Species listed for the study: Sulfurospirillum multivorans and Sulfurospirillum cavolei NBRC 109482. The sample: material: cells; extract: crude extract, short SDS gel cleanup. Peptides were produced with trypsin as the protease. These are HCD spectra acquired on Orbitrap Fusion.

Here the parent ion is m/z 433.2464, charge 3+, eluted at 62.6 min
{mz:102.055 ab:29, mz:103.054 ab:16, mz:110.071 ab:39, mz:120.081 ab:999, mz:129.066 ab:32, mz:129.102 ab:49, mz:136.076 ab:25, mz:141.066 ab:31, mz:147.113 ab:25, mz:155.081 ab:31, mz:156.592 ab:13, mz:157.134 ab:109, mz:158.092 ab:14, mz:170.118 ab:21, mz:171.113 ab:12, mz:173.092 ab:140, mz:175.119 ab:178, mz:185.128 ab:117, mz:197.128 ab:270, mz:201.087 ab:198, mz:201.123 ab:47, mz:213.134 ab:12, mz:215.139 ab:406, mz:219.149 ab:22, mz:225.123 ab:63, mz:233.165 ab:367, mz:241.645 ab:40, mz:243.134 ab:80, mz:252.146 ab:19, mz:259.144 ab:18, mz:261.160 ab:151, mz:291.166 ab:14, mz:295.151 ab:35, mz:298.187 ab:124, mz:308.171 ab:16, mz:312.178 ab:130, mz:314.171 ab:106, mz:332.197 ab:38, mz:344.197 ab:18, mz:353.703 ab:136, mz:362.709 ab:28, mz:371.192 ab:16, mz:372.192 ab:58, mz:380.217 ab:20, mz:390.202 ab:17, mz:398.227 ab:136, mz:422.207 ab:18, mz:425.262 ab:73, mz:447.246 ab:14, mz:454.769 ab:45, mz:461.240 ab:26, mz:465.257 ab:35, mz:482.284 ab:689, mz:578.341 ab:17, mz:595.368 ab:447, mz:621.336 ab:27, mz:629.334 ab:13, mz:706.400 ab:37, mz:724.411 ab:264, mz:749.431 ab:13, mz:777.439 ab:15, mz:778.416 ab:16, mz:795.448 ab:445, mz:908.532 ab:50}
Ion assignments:
a1 102.055
imm(H) 110.071
imm(F) 120.081
y2++ 156.592
internal-LA-CO 157.134
y1-NH3 158.092
internal-IG 171.113
internal-AE-CO 173.092
y1 175.119
internal-LA 185.128
internal-AE 201.087
y3++ 213.134
a2 215.139
b2-H2O 225.123
internal-LF-CO 233.165
y4++ 241.645
b2 243.134
internal-LF 261.160
y2-NH3 295.151
y5++ 298.187
internal-GLH 308.171
y2 312.178
internal-LAE 314.171
internal-FLA 332.197
y6-H2O++ 353.703
y6++ 362.709
internal-AEIG 371.192
b3-H2O 372.192
b3 390.202
y7++ 398.227
y3 425.262
y8++ 454.769
internal-FLAE 461.240
y4-NH3 465.257
y4 482.284
y5-NH3 578.341
y5 595.368
y6-H2O 706.400
y6 724.411
y7-H2O 777.439
y7-NH3 778.416
y7 795.448
y8 908.532
Shortlist:
  ELFLAEIGLHR - 0.99
Modified residues: none; Formula: C60H96N16O16; Monoisotopic mass: 1296.7190 Da; Backbone bonds with an ion: 9 of 10; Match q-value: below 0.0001; Measured neutral mass: 1296.717 Da